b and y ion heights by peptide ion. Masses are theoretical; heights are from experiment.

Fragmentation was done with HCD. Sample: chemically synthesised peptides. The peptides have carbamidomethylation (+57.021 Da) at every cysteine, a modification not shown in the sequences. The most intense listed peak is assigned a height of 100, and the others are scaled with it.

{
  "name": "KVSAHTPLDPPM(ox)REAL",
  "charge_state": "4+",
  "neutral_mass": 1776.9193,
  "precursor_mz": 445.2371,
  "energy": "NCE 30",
  "ions": [[132.102,48,"y1+"],[203.139,8,"y2+"],[228.171,5,"b2+"],[262.153,8,"b5++"],[312.677,14,"b6++"],[361.203,8,"b7++"],[366.689,15,"y6++"],[386.240,2,"b4+"],[415.215,37,"y7++"],[417.745,28,"b8++"],[472.729,2,"y8++"],[475.259,100,"b9++"],[488.283,14,"y4+"],[523.299,11,"b5+"],[523.785,7,"b10++"],[525.936,9,"b14+++"],[549.615,7,"b15+++"],[550.615,5,"y15+++"],[572.311,5,"b11++"],[624.346,16,"b6+"],[635.318,29,"y5+"],[732.371,45,"y6+"],[829.424,8,"y7+"],[834.483,3,"b8+"],[949.510,4,"b9+"]]
}

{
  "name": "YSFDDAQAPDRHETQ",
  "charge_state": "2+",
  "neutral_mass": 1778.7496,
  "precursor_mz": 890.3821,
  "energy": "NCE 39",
  "ions": [[147.076,26,"y1+"],[248.124,16,"y2+"],[251.103,47,"b2+"],[441.707,3,"y7++"],[477.225,2,"y8++"],[513.198,14,"b4+"],[514.226,25,"y4+"],[628.225,5,"b5+"],[670.327,66,"y5+"],[699.262,3,"b6+"],[702.302,2,"b12++"],[785.354,7,"y6+"],[817.348,3,"b14++"],[827.321,1,"b7+"],[882.406,100,"y7+"],[953.444,63,"y8+"],[1081.502,19,"y9+"],[1152.539,31,"y10+"],[1266.539,3,"b11+"],[1267.566,15,"y11+"],[1382.593,11,"y12+"],[1529.661,5,"y13+"],[1616.694,3,"y14+"]]
}

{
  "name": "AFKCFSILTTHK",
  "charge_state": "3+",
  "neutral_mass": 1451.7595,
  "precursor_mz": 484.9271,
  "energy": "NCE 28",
  "ions": [[147.113,6,"y1+"],[219.113,6,"b2+"],[243.637,4,"y4++"],[284.172,15,"y2+"],[300.179,21,"y5++"],[356.721,5,"y6++"],[371.173,14,"b6++"],[385.219,14,"y3+"],[427.715,3,"b7++"],[484.257,7,"b8++"],[486.267,74,"y4+"],[507.238,4,"b4+"],[553.787,7,"y9++"],[599.351,100,"y5+"],[617.834,36,"y10++"],[653.834,3,"b11++"],[654.307,7,"b5+"],[691.368,12,"y11++"],[712.435,19,"y6+"],[741.339,36,"b6+"],[799.467,8,"y7+"],[854.423,23,"b7+"],[946.536,4,"y8+"],[1106.566,4,"y9+"]]
}

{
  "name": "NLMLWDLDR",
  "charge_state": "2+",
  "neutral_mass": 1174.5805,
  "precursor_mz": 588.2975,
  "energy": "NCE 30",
  "ions": [[175.119,14,"y1+"],[228.134,52,"b2+"],[290.146,3,"y2+"],[359.175,43,"b3+"],[403.230,16,"y3+"],[409.214,1,"y6++"],[472.259,4,"b4+"],[518.257,22,"y4+"],[704.336,78,"y5+"],[817.420,81,"y6+"],[948.461,100,"y7+"],[1061.545,2,"y8+"]]
}

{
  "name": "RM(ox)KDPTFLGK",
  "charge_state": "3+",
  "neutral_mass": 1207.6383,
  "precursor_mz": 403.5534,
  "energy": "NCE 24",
  "ions": [[147.113,9,"y1+"],[204.134,12,"y2+"],[216.623,2,"b3++"],[274.136,100,"b4++"],[304.144,2,"b2+"],[317.218,10,"y3+"],[322.663,6,"b5++"],[331.697,56,"y6++"],[373.187,7,"b6++"],[389.211,7,"y7++"],[432.239,8,"b3+"],[446.721,6,"b7++"],[464.287,23,"y4+"],[503.263,5,"b8++"],[531.774,6,"b9++"],[547.266,23,"b4+"],[565.334,12,"y5+"],[662.387,39,"y6+"],[777.414,2,"y7+"]]
}